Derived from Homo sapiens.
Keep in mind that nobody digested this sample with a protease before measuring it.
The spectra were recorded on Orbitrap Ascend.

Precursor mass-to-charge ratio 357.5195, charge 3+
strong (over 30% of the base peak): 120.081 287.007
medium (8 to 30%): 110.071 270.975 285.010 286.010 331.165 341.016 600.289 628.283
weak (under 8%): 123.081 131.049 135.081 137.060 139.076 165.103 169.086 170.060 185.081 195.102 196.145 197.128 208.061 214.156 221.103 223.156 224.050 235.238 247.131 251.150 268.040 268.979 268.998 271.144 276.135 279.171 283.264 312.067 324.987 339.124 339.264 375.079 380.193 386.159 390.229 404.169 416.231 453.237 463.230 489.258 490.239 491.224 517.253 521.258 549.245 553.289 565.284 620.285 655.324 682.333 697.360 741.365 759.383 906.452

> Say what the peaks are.
279.17 y2 +LF, 416.23 y3 +H, 553.29 y4 +H, 682.33 y5 +E, 276.14 b2 +FQ, 655.32 b5 +IEH, 453.24 b7 2+ +HL, 906.45 y7-NH3, 380.19 int IEH, 386.16 int EHH-H2O, 404.17 int EHH, 517.25 int IEHH, 110.07 Imm-H, 120.08 Imm-F

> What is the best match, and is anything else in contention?
FQIEHHLF, 0.99

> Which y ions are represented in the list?
y2, y3, y4 and y5.

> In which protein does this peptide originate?
Acyl-CoA (8-3)-desaturase (FADS1, O60427), residues 381 to 388; it is shared, with other genes numbering 3.

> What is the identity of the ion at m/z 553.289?
m/z: 553.289 | Ion: y4 | Description: the last 4 residues (HHLF), charge 1+

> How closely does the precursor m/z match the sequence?
Expected m/z 357.5188; deviation +2.0 ppm.